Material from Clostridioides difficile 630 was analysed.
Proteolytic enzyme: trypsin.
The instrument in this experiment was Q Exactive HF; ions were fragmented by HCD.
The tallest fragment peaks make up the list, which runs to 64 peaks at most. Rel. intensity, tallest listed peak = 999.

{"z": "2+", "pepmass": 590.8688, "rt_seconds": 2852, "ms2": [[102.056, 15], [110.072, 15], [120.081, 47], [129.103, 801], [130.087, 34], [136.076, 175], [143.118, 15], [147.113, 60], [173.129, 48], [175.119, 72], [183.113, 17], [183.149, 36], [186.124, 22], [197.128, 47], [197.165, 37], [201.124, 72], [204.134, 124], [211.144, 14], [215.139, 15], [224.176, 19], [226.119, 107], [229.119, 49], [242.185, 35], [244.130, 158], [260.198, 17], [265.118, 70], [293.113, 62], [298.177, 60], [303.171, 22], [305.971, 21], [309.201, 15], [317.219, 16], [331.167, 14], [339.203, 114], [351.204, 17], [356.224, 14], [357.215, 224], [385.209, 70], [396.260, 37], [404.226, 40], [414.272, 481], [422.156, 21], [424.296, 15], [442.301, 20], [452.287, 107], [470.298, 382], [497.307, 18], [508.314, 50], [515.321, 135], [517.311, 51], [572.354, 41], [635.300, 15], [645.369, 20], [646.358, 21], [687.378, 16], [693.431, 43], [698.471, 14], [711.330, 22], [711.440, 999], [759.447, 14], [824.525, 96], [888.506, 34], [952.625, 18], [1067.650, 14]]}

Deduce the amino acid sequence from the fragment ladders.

Precursor m/z 590.8688, charge 2+, neutral mass 1179.723 Da.

y series, C-terminal residue first, counted from water plus a proton (19.018):
y1 147.113: +128.095 = K
y2 204.134: +57.021 = G
y3 317.219: +113.085 = L/I
y4 414.272: +97.053 = P
y5 515.321: +101.049 = T
y7 711.440: +196.119 = a gap that may be P + V (this step gives no order)
y8 824.525: +113.085 = L/I
y9 952.625: +128.100 = K
y10 1067.650: +115.025 = D
MH+ - last y ion: 113.08 = L/I

b ions in order from the N-terminus, measured from a proton (1.007):
b2 229.119: +228.112 = a gap that may be D + L/I, or E + V, or M + P (this step gives no order)
b3 357.215: +128.096 = K
b4 470.298: +113.083 = L/I

Putting the steps together: LDKL[196.119 Da]TPLGK. This is not a full sequence. Leu and Ile weigh the same, so both are written L.

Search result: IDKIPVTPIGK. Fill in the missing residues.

PV accounts for the 196.119 gap (calc. 196.121).
The whole peptide comes to 1179.723 Da, against 1179.723 measured.

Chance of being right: 99%
Peaks accounted for: y1-18 (129.10); y1-17 (130.09); y1 (147.11); internal-IP-28 (183.15); y2-18 (186.12); internal-PV (197.13); a2 (201.12); y2 (204.13); internal-IP (211.14); b2 (229.12); internal-KI (242.19); internal-DK (244.13); internal-PVT (298.18); y3 (317.22); b3-18 (339.20); y7^2+ (356.22); b3 (357.22); y4-18 (396.26); y4 (414.27); a4 (442.30); b4-18 (452.29); b4 (470.30); y5-18 (497.31); internal-PVTPI (508.31); y5 (515.32); y7-18 (693.43); y7 (711.44); y8 (824.53); y9 (952.63); y10 (1067.65)